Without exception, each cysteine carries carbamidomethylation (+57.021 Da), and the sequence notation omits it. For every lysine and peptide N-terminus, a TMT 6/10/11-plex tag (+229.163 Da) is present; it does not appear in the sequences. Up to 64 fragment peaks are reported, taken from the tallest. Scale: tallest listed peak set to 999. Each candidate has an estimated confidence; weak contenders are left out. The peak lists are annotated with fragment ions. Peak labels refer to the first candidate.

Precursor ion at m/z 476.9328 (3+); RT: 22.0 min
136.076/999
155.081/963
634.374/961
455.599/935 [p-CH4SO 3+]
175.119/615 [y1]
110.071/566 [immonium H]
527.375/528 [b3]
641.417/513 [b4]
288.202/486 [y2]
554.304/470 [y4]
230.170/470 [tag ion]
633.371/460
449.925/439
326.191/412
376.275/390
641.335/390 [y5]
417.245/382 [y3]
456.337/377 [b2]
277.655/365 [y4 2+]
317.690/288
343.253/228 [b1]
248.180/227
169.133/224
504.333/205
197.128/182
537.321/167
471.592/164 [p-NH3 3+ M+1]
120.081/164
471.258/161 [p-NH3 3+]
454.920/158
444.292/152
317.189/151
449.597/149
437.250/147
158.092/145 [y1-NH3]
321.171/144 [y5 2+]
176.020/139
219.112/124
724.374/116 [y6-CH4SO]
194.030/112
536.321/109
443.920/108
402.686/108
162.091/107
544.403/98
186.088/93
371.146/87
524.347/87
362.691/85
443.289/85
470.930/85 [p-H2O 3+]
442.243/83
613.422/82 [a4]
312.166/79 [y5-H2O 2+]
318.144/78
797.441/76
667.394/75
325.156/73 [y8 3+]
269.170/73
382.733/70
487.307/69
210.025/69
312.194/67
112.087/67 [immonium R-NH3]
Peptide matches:
1) LLANM[+15.9949]SHELR: 0.99
Backbone bonds with an ion: 9 of 9; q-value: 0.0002; From protein: histidine kinase (DQK91_14385, A0A6P1ZDN6); Protein positions: 160-169; Taxon: Oceanidesulfovibrio marinus; Precursor neutral mass: 1427.777 Da; Residues whose order the peaks leave open: none

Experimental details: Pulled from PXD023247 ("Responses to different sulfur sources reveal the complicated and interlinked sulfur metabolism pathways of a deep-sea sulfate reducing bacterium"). Species: Oceanidesulfovibrio marinus. Experimental condition: run type: fraction series; strain: CS1; material: cells. The digestion used trypsin. Acquisition details: instrument Q Exactive Plus, fragmentation HCD.